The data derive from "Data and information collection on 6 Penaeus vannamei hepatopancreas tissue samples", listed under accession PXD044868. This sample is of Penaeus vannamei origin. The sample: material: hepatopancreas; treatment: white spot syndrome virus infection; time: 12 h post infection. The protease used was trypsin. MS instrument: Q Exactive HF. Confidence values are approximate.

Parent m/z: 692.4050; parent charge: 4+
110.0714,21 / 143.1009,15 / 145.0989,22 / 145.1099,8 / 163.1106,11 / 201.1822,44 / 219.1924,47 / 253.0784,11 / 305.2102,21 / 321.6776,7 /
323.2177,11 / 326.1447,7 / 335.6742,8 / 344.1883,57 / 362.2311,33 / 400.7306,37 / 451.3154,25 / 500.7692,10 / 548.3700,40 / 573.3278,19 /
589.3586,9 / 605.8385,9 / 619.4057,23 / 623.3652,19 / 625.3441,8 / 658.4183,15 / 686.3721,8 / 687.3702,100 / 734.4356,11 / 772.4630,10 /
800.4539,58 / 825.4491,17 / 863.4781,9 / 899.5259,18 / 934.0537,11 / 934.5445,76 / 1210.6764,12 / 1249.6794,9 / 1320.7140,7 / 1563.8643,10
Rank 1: [iTRAQ8plex]-GPNNLVPQK[iTRAQ8plex]PLHEDAPK[iTRAQ8plex] [99%]
Chemical formula: C103[13C]21H204N33[15N]3O34
Theoretical neutral mass: 2765.5956 Da
Precursor error: -1.7 ppm
Share of listed intensity explained: 60%
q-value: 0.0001
Source protein: transketolase (C7M84_021151, A0A423SA92)
Location: 284-300
Precursor neutral mass: 2765.591 Da
Labelled peaks:
  110.0714 Imm-H
  305.2102 intact tag
  326.1447 internal PNN
  362.2311 b1
  451.3154 y1
  500.7692 y6++
  548.3700 y2
  573.3278 b3
  605.8385 y8++
  619.4057 y3
  623.3652 y11+++
  658.4183 internal PQK[iTRAQ8plex]
  687.3702 b4
  734.4356 y4
  772.4630 a5
  800.4539 b5
  863.4781 y5
  899.5259 b6
  934.5445 y11++
  1210.6764 y8